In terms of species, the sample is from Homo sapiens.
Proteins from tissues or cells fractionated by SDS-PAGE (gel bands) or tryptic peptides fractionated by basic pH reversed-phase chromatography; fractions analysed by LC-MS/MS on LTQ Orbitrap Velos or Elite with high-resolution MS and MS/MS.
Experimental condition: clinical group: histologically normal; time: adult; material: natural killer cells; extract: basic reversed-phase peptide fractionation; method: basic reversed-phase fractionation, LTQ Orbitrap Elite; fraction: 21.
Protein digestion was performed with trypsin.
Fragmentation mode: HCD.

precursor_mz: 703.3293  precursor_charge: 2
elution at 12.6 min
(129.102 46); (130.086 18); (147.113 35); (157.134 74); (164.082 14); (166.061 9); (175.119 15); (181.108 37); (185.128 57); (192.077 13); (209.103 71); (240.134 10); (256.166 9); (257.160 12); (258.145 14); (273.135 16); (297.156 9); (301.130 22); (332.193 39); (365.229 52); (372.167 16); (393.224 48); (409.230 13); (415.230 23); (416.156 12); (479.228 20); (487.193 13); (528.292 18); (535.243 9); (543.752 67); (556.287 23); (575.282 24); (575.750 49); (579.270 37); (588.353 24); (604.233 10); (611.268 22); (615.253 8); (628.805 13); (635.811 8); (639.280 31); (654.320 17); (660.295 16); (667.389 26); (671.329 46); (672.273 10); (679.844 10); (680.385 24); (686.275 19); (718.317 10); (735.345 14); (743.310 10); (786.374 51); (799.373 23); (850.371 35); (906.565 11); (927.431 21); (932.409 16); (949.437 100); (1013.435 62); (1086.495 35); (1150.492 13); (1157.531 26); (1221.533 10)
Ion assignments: 147.11 (y_1); 332.19 (y_3); 479.23 (y_4); 735.35 (y_6); 850.37 (y_7); 1013.44 (y_8); 1150.49 (y_9); 575.75 (y_9^2+); 1221.53 (y_10); 611.27 (y_10^2+); 185.13 (b_2); 256.17 (b_3); 393.22 (b_4); 556.29 (b_5); 799.37 (b_7); 927.43 (b_8); 129.10 (y_1-H2O); 130.09 (y_1-NH3); 257.16 (y_2-H2O); 258.15 (y_2-NH3); 415.23 (y_4-CH4SO); 718.32 (y_6-NH3); 786.37 (y_7-CH4SO); 949.44 (y_8-CH4SO); 1086.50 (y_9-CH4SO); 543.75 (y_9-CH4SO^2+); 1157.53 (y_10-CH4SO); 579.27 (y_10-CH4SO^2+); 157.13 (a_2); 365.23 (a_4); 528.29 (a_5); 671.33 (parent-CH4SO^2+); 372.17 (int. AHY); 416.16 (int. HYD); 487.19 (int. AHYD)
Proposed sequence: AIAHYDQQM[Oxidation]GQK
Match confidence: 99%
Formula: C59H92N18O20S
Theoretical neutral mass: 1404.6456 Da
Precursor mass error: -1.1 ppm
Intensity explained: 69%
Neutral mass: 1404.644 Da